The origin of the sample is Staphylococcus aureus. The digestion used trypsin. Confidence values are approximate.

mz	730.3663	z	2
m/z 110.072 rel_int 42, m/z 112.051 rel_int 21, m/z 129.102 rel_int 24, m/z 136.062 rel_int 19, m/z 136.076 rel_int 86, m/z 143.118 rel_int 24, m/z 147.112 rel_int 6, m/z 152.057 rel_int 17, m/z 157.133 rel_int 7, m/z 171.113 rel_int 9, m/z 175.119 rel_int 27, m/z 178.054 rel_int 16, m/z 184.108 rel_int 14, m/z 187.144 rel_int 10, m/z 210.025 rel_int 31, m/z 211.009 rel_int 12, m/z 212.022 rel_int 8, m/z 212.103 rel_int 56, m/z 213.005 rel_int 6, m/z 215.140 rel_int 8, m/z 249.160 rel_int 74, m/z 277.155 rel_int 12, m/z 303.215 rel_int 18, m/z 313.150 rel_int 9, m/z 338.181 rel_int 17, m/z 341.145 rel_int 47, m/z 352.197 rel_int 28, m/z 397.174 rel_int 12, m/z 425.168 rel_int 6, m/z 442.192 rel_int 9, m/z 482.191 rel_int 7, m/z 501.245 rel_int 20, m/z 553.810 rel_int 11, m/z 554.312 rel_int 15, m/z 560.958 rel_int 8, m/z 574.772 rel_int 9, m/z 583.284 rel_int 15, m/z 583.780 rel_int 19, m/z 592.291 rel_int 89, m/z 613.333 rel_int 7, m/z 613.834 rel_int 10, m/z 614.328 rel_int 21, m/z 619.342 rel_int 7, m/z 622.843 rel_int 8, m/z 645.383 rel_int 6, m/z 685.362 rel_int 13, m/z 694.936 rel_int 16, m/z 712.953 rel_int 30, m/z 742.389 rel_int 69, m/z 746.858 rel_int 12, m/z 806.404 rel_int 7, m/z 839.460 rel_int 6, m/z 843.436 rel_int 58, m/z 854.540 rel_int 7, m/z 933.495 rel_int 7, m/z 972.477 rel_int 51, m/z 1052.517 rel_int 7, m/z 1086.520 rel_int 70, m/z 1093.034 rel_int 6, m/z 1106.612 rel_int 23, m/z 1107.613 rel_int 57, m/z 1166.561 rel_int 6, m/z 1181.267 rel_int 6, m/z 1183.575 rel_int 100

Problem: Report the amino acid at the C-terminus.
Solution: Arginine, written R.

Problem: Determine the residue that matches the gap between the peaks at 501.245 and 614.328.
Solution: With a residue mass of 113.084, leucine or isoleucine (L/I) matches the gap of 113.083.

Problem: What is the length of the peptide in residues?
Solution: The peptide is 12 residues long.

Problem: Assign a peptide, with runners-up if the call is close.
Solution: YLPNETGALYYR
Conf.: firm
Other candidates: -

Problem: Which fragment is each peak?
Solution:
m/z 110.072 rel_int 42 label n/a, m/z 112.051 rel_int 21 label n/a, m/z 129.102 rel_int 24 label n/a, m/z 136.062 rel_int 19 label n/a, m/z 136.076 rel_int 86 label Imm-Y, m/z 143.118 rel_int 24 label n/a, m/z 147.112 rel_int 6 label n/a, m/z 152.057 rel_int 17 label n/a, m/z 157.133 rel_int 7 label n/a, m/z 171.113 rel_int 9 label n/a, m/z 175.119 rel_int 27 label y1, m/z 178.054 rel_int 16 label n/a, m/z 184.108 rel_int 14 label internal PN-CO, m/z 187.144 rel_int 10 label n/a, m/z 210.025 rel_int 31 label n/a, m/z 211.009 rel_int 12 label n/a, m/z 212.022 rel_int 8 label n/a, m/z 212.103 rel_int 56 label internal PN, m/z 213.005 rel_int 6 label n/a, m/z 215.140 rel_int 8 label n/a, m/z 249.160 rel_int 74 label a2, m/z 277.155 rel_int 12 label b2, m/z 303.215 rel_int 18 label n/a, m/z 313.150 rel_int 9 label n/a, m/z 338.181 rel_int 17 label y2, m/z 341.145 rel_int 47 label internal PNE, m/z 352.197 rel_int 28 label n/a, m/z 397.174 rel_int 12 label n/a, m/z 425.168 rel_int 6 label n/a, m/z 442.192 rel_int 9 label internal PNET, m/z 482.191 rel_int 7 label n/a, m/z 501.245 rel_int 20 label y3, m/z 553.810 rel_int 11 label n/a, m/z 554.312 rel_int 15 label n/a, m/z 560.958 rel_int 8 label n/a, m/z 574.772 rel_int 9 label n/a, m/z 583.284 rel_int 15 label y10-H2O^2+, m/z 583.780 rel_int 19 label y10-NH3^2+, m/z 592.291 rel_int 89 label y10^2+, m/z 613.333 rel_int 7 label n/a, m/z 613.834 rel_int 10 label n/a, m/z 614.328 rel_int 21 label y4, m/z 619.342 rel_int 7 label n/a, m/z 622.843 rel_int 8 label n/a, m/z 645.383 rel_int 6 label n/a, m/z 685.362 rel_int 13 label y5, m/z 694.936 rel_int 16 label n/a, m/z 712.953 rel_int 30 label n/a, m/z 742.389 rel_int 69 label y6, m/z 746.858 rel_int 12 label n/a, m/z 806.404 rel_int 7 label n/a, m/z 839.460 rel_int 6 label n/a, m/z 843.436 rel_int 58 label y7, m/z 854.540 rel_int 7 label n/a, m/z 933.495 rel_int 7 label n/a, m/z 972.477 rel_int 51 label y8, m/z 1052.517 rel_int 7 label n/a, m/z 1086.520 rel_int 70 label y9, m/z 1093.034 rel_int 6 label n/a, m/z 1106.612 rel_int 23 label n/a, m/z 1107.613 rel_int 57 label n/a, m/z 1166.561 rel_int 6 label n/a, m/z 1181.267 rel_int 6 label n/a, m/z 1183.575 rel_int 100 label y10